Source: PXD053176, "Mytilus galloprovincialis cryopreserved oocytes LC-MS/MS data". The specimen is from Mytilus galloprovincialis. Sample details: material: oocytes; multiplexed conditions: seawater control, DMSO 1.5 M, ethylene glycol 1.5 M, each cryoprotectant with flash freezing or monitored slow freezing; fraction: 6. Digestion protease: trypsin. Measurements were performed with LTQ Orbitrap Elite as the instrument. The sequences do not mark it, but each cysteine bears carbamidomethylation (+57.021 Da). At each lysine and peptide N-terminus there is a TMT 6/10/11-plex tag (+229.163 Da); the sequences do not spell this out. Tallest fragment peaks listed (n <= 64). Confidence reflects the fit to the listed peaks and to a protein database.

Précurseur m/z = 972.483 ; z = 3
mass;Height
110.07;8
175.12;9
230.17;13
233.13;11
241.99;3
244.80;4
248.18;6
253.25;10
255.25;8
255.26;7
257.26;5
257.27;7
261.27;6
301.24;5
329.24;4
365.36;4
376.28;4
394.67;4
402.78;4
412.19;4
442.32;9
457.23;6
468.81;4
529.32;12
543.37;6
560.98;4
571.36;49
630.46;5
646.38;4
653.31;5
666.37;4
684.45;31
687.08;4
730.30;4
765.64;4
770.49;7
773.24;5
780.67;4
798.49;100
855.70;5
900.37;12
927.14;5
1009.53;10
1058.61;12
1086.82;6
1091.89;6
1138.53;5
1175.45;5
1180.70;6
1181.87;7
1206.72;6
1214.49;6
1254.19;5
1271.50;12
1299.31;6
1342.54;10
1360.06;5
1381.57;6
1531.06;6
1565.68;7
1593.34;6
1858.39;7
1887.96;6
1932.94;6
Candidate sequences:
- VIEINPYLLGTMAGGAADCSYWER (99%)
Modifications: only the fixed ones
Calculated mass: 2914.4196 Da
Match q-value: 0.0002
Organism: Mytilus galloprovincialis
Peak labels:
y(1) 175.12
tag ion 230.17
a(1) 301.24
b(1) 329.24
b(2) 442.32
a(3) 543.37
b(3) 571.36
y(4) 653.31
b(4) 684.45
a(5) 770.49
b(5) 798.49
y(6) 900.37
b(7) 1058.61
y(10) 1214.49
y(11) 1271.50
y(12) 1342.54